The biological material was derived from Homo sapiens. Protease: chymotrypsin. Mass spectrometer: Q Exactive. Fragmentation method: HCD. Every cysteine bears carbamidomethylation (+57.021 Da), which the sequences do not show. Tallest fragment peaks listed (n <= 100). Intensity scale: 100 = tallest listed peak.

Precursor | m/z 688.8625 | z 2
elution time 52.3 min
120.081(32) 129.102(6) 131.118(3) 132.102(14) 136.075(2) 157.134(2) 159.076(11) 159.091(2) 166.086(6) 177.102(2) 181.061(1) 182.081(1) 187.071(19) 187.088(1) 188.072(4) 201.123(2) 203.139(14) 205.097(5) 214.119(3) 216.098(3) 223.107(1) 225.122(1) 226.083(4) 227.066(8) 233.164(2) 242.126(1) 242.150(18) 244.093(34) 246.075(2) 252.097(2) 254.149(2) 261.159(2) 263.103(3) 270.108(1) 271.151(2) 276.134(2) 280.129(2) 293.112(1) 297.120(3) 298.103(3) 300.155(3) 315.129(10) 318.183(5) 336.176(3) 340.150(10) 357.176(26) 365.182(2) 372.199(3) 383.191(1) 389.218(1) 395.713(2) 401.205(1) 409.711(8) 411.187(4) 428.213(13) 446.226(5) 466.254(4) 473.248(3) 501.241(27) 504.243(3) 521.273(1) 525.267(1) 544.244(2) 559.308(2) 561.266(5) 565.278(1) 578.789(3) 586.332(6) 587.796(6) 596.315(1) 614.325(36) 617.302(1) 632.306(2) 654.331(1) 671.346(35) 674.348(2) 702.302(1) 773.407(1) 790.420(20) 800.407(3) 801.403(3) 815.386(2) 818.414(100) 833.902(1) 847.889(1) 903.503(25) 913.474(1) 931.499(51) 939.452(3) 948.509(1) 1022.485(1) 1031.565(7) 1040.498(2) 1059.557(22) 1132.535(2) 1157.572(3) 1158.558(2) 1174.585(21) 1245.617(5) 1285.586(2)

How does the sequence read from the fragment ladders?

The precursor at m/z 688.8625 with charge 2+ has a neutral mass of 1375.710 Da.

From the C-terminus, the y series, with water plus one proton (19.018) as its origin:
y1 132.102: +113.084 = L/I
y2 203.139: +71.037 = A
y4 446.226: +243.087 = a gap that could be D + Q, or E + N, or G + W
y5 559.308: +113.082 = L/I
Step from the final y ion to the whole peptide (MH+): 817.41 = an unresolved gap

b ions in order from the N-terminus, measured from a proton (1.007):
b2 271.151: +270.144 = a gap that could be N + R
b3 372.199: +101.048 = T
b4 501.241: +129.042 = E
b5 614.325: +113.084 = L/I
b6 671.346: +57.021 = G
b7 818.414: +147.068 = F
b8 931.499: +113.085 = L/I
b9 1059.557: +128.058 = Q
b10 1174.585: +115.028 = D
b11 1245.617: +71.032 = A
From the last b ion up to MH+ less water: 113.09 = L/I

So far the sequence reads (270.144 Da)TELGFLQDAL, with masses in place of the unread parts. L is written for L/I.

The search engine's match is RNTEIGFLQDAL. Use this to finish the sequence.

270.144 Da is RN, whose residues add up to 270.144.
Total: 1375.710 Da calculated, 1375.710 Da from the precursor.

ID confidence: 99%
Fragment assignments: 132.102 [y1], 203.139 [y2], 446.226 [y4], 559.308 [y5], 271.151 [b2], 372.199 [b3], 501.241 [b4], 614.325 [b5], 671.346 [b6], 336.176 [b6^2], 818.414 [b7], 409.711 [b7^2], 931.499 [b8], 466.254 [b8^2], 1059.557 [b9], 1174.585 [b10], 587.796 [b10^2], 1245.617 [b11], 300.155 [y3-H2O], 428.213 [y4-H2O], 596.315 [b5-H2O], 800.407 [b7-H2O], 521.273 [b9-H2O^2], 578.789 [b10-H2O^2], 473.248 [a4], 586.332 [a5], 790.420 [a7], 903.503 [a8], 1031.565 [a9], 159.076 [internal-DA-CO], 177.102 [internal-GF-CO], 187.071 [internal-DA], 205.097 [internal-GF], 216.098 [internal-NT], 233.164 [internal-FL-CO], 242.150 [internal-LQ], 244.093 [internal-QD], 261.159 [internal-FL], 315.129 [internal-QDA], 318.183 [internal-IGF], 357.176 [internal-LQD], 389.218 [internal-FLQ], 401.205 [internal-TEIG], 504.243 [internal-FLQD], 120.081 [immonium F]